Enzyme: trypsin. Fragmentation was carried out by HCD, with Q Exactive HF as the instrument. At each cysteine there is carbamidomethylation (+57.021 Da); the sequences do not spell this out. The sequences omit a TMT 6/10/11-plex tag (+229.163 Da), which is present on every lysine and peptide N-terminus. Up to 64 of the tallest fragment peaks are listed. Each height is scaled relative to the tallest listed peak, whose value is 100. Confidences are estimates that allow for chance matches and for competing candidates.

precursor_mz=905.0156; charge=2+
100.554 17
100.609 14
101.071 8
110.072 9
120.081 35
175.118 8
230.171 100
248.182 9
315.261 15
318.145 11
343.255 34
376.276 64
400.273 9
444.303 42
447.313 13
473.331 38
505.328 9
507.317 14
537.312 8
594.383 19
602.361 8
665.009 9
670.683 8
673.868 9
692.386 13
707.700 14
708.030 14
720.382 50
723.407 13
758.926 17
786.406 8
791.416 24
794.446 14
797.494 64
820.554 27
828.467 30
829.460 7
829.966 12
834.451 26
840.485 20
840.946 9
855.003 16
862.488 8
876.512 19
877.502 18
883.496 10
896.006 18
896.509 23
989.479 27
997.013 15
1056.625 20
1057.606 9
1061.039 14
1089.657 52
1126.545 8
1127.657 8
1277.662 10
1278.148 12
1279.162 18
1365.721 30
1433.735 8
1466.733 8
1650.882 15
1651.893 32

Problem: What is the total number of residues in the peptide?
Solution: The peptide is 11 residues long.

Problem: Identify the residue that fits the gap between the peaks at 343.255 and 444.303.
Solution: The step is 101.048; threonine (T) has residue mass 101.048 and matches it.

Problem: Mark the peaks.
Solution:
376.276  y1 +K
507.317  y2 +M
1365.721  y9
343.255  b1 +L
444.303  b2 +T
1433.735  b10
315.261  a1
896.006  prec-H2O++
896.509  prec-NH3++
101.071  Imm-Q
120.081  Imm-F
230.171  tag ion

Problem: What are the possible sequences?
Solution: LTPQMFNQLMK - 99%

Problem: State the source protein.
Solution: Eukaryotic translation initiation factor 4 gamma, 3 (Eif4g3, A0A8I6A378), residues 950 to 960; number of other genes with the same peptide: 1.

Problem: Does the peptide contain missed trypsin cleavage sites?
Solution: There are none.

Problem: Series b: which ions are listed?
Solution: b1, b2 and b10.